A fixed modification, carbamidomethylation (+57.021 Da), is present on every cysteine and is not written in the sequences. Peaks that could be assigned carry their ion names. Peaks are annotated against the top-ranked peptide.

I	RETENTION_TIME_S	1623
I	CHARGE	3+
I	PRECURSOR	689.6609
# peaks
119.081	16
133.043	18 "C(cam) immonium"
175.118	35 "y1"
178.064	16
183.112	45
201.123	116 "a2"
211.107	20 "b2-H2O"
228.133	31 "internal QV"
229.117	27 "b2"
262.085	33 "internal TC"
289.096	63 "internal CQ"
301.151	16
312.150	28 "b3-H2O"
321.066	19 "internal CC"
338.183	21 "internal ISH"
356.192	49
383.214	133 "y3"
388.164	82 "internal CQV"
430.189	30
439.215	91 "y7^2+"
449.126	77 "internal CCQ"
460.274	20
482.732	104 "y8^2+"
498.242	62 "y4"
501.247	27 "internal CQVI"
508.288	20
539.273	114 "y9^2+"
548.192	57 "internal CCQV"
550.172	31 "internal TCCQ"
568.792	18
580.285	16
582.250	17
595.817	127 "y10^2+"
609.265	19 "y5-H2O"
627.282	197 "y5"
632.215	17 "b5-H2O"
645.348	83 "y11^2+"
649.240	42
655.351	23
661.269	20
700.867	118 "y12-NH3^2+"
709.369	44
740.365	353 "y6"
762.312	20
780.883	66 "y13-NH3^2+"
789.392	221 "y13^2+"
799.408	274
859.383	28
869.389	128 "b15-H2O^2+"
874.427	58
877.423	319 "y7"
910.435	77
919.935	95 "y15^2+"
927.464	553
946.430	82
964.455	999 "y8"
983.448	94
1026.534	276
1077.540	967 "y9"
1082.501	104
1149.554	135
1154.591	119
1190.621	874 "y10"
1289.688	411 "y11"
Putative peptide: EVTCCQVIISHIEDAHR [99%]
Mods: only the fixed ones
Chemical formula: C85H139N27O29S2
Theoretical neutral mass: 2065.9673 Da
Mass error: -3.1 ppm
Intensity explained: 74%
Backbone bonds with an ion: 12 of 16
Protein match: pyruvate decarboxylase (PPAR00522_LOCUS19080, A0A7S0VED7)
Observed mass: 2065.961 Da
Order not fixed by the main ion series: E1-V2, T3-C4, C5-Q6, A15-H16

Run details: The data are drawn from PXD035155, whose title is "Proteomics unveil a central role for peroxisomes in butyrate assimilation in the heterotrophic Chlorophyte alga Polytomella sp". Organism of origin: Polytomella sp. SAG 198.80. Total cell proteins stacked in 12% SDS-PAGE, in-gel trypsin digestion; nanoLC-MS/MS on Ultimate 3000 RSLCnano with C18 column (80 min gradient) and Q Exactive HF; label-free MS1 quantification. Sample details: strain: SAG 198.80; material: cells; medium: HBP medium with butyrate (1 gC/L); time: exponential growth phase. The proteins were cleaved with trypsin. Spectra were acquired on Q Exactive HF.